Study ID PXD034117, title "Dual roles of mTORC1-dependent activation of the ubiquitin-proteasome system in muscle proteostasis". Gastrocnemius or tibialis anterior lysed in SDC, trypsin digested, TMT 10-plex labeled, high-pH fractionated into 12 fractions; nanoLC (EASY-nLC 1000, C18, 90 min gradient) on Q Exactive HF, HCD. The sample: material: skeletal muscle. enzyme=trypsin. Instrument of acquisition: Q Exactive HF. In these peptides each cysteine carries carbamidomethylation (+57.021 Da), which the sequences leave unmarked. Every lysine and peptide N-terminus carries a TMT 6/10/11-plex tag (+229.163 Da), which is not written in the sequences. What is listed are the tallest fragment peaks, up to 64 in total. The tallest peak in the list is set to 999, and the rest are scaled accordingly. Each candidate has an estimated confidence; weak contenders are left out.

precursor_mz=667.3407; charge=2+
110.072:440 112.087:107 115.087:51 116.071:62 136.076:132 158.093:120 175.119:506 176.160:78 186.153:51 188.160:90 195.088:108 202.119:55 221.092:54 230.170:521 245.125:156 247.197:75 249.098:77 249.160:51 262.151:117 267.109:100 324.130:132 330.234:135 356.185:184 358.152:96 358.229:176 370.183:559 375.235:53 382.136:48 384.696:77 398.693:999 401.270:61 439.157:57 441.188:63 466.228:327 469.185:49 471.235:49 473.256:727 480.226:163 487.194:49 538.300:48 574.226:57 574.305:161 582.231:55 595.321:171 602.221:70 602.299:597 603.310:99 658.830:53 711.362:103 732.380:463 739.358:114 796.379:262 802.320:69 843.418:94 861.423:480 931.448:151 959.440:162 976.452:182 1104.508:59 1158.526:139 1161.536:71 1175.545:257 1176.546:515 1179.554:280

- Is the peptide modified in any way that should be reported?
  Nope.

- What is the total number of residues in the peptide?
  The peptide is 9 residues long.

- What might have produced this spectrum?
  QDEHGYISR - very strong

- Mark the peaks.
  b5++: 398.693
b2: 473.256
b3: 602.299
b4++: 370.183
intact tag: 230.170
y1: 175.119
y7: 861.423
y6: 732.380
imm(H): 110.072
b5: 796.379
y8: 976.452
b1: 358.229
y5: 595.321
b6++: 480.226
b6: 959.440
a3: 574.305
y2-NH3: 245.125
a6: 931.448
a1: 330.234
imm(Y): 136.076
internal EHG: 324.130
y1-NH3: 158.093
y2: 262.151
b4: 739.358
internal HG: 195.088
imm(R-NH3): 112.087
a4: 711.362
internal EH: 267.109
internal HGY: 358.152
y7-H2O: 843.418
internal EH-H2O: 249.098
internal DEHG: 439.157
internal GY: 221.092
precursor-NH3++: 658.830
y3: 375.235
internal EHGY: 487.194
internal HGYI: 471.235
y4: 538.300
internal DEH: 382.136

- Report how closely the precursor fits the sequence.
  The computed m/z is 667.3385; the error is therefore +3.2 ppm.

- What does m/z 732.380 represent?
  The annotation at m/z 732.380 is y6, which stands for the last 6 residues (HGYISR), charge 1+.